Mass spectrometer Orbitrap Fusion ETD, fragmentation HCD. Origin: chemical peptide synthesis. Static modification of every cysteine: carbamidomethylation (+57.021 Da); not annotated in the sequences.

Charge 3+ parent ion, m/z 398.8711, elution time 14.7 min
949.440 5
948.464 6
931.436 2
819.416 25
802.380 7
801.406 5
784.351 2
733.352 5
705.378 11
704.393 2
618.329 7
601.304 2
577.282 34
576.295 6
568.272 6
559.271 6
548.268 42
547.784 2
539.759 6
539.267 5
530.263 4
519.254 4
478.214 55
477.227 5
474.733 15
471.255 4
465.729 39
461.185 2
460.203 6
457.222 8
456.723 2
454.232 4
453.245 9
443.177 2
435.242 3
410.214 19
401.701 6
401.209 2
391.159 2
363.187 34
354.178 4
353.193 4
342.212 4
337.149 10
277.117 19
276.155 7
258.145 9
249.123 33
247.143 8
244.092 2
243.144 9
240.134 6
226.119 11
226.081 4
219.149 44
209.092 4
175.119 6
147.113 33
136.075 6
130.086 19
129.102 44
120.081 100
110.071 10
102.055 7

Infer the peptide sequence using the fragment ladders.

The neutral mass is 1193.591 Da for the 3+ precursor at m/z 398.8711.

For the y series, read from the C-terminus and start from water plus a proton (19.018):
y1 147.113: +128.095 = K
y2 276.155: +129.042 = E
y3 363.187: +87.032 = S
y4 478.214: +115.027 = a mass that would fit D
y5 577.282: +99.068 = V
y6 705.378: +128.096 = K
y7 819.416: +114.038 = N
y8 948.464: +129.048 = E
Gap between the last y ion and the whole peptide (MH+): 246.13 = possibly F + V

From a start of one proton (1.007), the b ions read from the N-terminal end:
b2 247.143: +246.136 = possibly F + V
b(n) 618.329: +371.186 = an unresolved gap

These singly charged ions give only part of the sequence: (246.136 Da)ENKV(115.027 Da)SEK.

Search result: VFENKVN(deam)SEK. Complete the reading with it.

246.136 = VF (calculated 246.137)
115.027 = N(deam) (calculated 115.027)
Its calculated mass is 1193.593 Da, and the precursor gives 1193.591.

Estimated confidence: very high
Peaks accounted for: 120.081 -> imm F | 478.214 -> y(4) | 219.149 -> a(2) | 129.102 -> y(1)-H2O | 548.268 -> y(9)²⁺ | 465.729 -> y(8)-H2O²⁺ | 363.187 -> y(3) | 577.282 -> y(5) | 249.123 -> internal FE-CO | 147.113 -> y(1) | 819.416 -> y(7) | 410.214 -> y(7)²⁺ | 130.086 -> y(1)-NH3 | 277.117 -> internal FE | 474.733 -> y(8)²⁺ | 705.378 -> y(6) | 258.145 -> y(2)-H2O | 243.144 -> internal NK | 247.143 -> b(2) | 276.155 -> y(2) | 102.055 -> imm E | 618.329 -> b(5) | 948.464 -> y(8) | 559.271 -> y(5)-H2O | 539.759 -> y(9)-NH3²⁺ | 460.203 -> y(4)-H2O | 401.701 -> y(7)-NH3²⁺ | 801.406 -> y(7)-H2O | 539.267 -> y(9)-H2O²⁺ | 342.212 -> internal NKV | 471.255 -> internal ENKV | 226.081 -> internal EN-H2O | 519.254 -> internal FENK | 353.193 -> y(6)²⁺ | 461.185 -> y(4)-NH3 | 931.436 -> y(8)-NH3 | 401.209 -> y(7)-H2O²⁺ | 601.304 -> b(5)-NH3 | 244.092 -> internal EN | 391.159 -> internal FEN